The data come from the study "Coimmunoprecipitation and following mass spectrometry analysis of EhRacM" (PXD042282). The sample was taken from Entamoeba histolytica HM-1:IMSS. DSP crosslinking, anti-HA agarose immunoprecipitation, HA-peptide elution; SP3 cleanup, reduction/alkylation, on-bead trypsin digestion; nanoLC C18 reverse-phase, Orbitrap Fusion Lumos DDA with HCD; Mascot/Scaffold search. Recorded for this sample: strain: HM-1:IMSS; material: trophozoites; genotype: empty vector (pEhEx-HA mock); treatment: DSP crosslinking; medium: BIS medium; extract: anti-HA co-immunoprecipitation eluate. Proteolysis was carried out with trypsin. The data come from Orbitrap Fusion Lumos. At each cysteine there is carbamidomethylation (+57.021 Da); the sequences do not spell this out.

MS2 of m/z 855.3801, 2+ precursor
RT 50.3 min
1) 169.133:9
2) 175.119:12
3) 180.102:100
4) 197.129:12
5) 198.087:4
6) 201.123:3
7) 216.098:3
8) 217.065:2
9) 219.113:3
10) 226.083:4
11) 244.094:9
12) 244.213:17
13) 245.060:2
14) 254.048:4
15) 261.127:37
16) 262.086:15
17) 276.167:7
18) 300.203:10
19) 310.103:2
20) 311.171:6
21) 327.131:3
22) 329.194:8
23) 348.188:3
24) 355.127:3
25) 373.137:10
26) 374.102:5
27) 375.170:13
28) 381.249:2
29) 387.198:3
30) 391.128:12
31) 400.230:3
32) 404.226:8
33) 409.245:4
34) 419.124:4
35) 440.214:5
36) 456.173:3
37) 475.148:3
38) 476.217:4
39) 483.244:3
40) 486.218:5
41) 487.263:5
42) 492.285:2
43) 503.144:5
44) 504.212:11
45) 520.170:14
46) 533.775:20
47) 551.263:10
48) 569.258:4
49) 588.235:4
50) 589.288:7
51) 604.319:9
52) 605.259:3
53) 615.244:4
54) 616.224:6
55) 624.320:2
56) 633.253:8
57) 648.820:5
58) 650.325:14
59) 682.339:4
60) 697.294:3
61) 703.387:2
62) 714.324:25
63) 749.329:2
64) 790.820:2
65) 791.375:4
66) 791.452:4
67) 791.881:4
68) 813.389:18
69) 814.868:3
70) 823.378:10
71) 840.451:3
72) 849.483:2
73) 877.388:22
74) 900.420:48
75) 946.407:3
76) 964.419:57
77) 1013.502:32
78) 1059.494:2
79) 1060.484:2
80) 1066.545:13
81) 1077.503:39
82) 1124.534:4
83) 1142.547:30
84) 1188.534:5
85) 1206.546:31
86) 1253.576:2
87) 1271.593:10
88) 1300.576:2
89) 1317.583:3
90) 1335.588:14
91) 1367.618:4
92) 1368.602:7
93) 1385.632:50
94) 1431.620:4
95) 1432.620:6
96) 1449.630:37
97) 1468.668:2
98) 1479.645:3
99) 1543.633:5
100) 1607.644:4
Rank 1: IM[+15.9949]NEELSYYM[+15.9949]QTR
Probability: 0.99
PTMs: oxidation on M2 and oxidation on M10 | Error: +1.2 ppm | Share of listed intensity explained: 66% | Bond coverage: 11 of 12 | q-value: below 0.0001 | Source protein: PH domain containing protein (EHI_192960, B1N4D4) | Position in protein: 222-234 | Species: Entamoeba histolytica | Neutral mass: 1708.746 Da | Residues whose order the peaks leave open: I1-M2
Annotation: y7 (964.419) | y11-CH4SO (1385.632) | y7-CH4SO (900.420) | y8 (1077.503) | b2 (261.127) | y11 (1449.630) | y8-CH4SO (1013.502) | y9 (1206.546) | y9-CH4SO (1142.547) | y5 (714.324) | y6 (877.388) | y6-CH4SO (813.389) | y5-CH4SO (650.325) | int. M[+15.9949]NEE (520.170) | y10 (1335.588) | b3 (375.170) | int. M[+15.9949]NE (391.128) | y1 (175.119) | b2-CH4SO (197.129) | b4 (504.212) | y10-CH4SO (1271.593) | parent-CH4SO²⁺ (823.378) | int. NEE (373.137) | y4 (551.263) | y3 (404.226) | b5 (633.253) | y2 (276.167) | b5-NH3 (616.224) | y11-H2O 13C (1432.620) | b3-CH4SO (311.171) | y4-CH4SO (487.263) | int. NEEL (486.218) | y9-H2O (1188.534) | b4-CH4SO (440.214) | y11-H2O (1431.620) | b6-CH4SO (682.339) | b5-H2O (615.244) | b5-CH4SO (569.258) | a4 (476.217) | int. NEE-H2O (355.127) | y10-H2O (1317.583) | a5 (605.259) | y7-H2O (946.407) | y3-NH3 (387.198) | y5-NH3 (697.294) | y8-NH3 (1060.484) | y8-H2O (1059.494)